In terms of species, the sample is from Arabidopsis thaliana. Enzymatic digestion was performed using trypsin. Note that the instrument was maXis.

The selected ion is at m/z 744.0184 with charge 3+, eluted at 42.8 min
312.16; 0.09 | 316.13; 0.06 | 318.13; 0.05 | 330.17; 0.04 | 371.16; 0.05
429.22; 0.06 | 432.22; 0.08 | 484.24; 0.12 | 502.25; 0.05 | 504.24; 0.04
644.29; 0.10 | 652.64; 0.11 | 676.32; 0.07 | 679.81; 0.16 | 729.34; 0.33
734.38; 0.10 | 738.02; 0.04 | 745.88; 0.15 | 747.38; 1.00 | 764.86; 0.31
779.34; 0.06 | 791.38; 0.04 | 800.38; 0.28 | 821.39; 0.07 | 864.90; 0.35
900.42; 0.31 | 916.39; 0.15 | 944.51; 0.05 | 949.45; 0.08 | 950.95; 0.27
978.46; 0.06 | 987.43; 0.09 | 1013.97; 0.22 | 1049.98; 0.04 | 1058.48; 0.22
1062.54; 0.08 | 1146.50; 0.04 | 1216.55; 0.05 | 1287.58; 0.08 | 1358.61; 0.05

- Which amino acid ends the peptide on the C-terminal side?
  That is arginine (R).

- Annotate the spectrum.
  * 432.22 = y3
* 779.34 = y6
* 916.39 = y7
* 987.43 = y8
* 1058.48 = y9
* 1216.55 = y11
* 1287.58 = y12
* 644.29 = y12 2+
* 1358.61 = y13
* 679.81 = y13 2+
* 729.34 = y14 2+
* 764.86 = y15 2+
* 800.38 = y16 2+
* 864.90 = y17 2+
* 900.42 = y18 2+
* 950.95 = y19 2+
* 330.17 = b3
* 502.25 = b5
* 791.38 = y16-H2O 2+
* 1049.98 = y21-H2O 2+
* 312.16 = b3-H2O
* 484.24 = b5-H2O
* 738.02 = precursor-H2O 3+
* 318.13 = SET internal

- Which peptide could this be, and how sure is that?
  LSETAEAAVAAASAAHTMDEQR
Match probability: 0.99

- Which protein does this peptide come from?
  Uncharacterized protein At2g30880 (At2g30880, O80853), residues 268 to 289; number of other genes with the same peptide: 1.

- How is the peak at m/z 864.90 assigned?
  The m/z 864.90 peak is y17 2+, meaning the last 17 residues (EAAVAAASAAHTMDEQR), charge 2+.